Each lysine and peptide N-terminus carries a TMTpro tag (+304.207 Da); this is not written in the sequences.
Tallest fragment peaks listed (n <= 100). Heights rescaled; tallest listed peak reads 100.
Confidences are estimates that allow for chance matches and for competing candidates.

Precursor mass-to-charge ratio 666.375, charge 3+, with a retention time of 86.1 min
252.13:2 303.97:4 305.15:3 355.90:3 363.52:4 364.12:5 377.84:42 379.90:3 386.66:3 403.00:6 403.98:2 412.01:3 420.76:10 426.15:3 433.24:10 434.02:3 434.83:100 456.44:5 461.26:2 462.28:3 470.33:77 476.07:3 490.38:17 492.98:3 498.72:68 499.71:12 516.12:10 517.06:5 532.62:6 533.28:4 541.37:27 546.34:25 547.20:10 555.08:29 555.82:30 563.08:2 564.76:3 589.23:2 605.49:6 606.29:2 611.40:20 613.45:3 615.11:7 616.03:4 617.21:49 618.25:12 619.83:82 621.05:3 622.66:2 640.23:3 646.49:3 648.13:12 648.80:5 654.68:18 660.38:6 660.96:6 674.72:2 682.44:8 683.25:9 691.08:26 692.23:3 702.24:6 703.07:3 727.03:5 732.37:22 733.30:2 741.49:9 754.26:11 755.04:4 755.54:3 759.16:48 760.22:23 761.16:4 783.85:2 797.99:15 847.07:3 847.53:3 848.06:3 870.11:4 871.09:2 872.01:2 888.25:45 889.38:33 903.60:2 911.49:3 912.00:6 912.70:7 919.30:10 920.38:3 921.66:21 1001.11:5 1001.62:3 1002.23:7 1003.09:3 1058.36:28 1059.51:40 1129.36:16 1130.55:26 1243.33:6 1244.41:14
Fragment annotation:
  303.97 y2
  403.00 y3
  516.12 y4
  615.11 y5
  702.24 y6
  759.16 y7
  888.25 y8
  1058.36 y10
  1129.36 y11
  1243.33 y12
  691.08 y13++
  433.24 b1
  617.21 b3
  754.26 b4
  377.84 b4++
  434.83 b5++
  470.33 b6++
  498.72 b7++
  555.82 b8++
  619.83 b9++
  648.13 b10++
  741.49 b12++
  797.99 b13++
  847.53 b14++
  912.00 b15++
  732.37 b12-H2O++
  589.23 a3
  546.34 b2 or b8-H2O++
  683.25 b11-NH3++ or b11-H2O++
  517.06 y4 iso1
  618.25 b3 iso1
  703.07 y6 iso1
  760.22 y7 iso1
  889.38 y8 iso1
Likeliest peptide: QIAHNAGLEGSVIVER - high
Modifications: only the fixed ones; Chemical formula: C80[13C]7H146N24[15N]2O27; Calculated monoisotopic mass: 1996.1026 Da; Explained intensity: 66%; Bond coverage: 14 of 15; Neutral mass: 1996.103 Da; Order not shown by the fragments: I2-A3

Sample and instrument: Sample from Bacillus phage SPO1. Conditions of this sample: material: phage-infected cell lysate; extract: soluble protein after heat treatment (PISA); multiplexed conditions: buffer control, 3′3′-cGAMP 200 µM, 3′3′-cGG 200 µM; heat gradient 48–58 °C. Peptides were produced with trypsin as the protease. Note that the data were acquired on Orbitrap Eclipse with CID fragmentation. Fragment masses are of low resolution, good to about 0.5 m/z.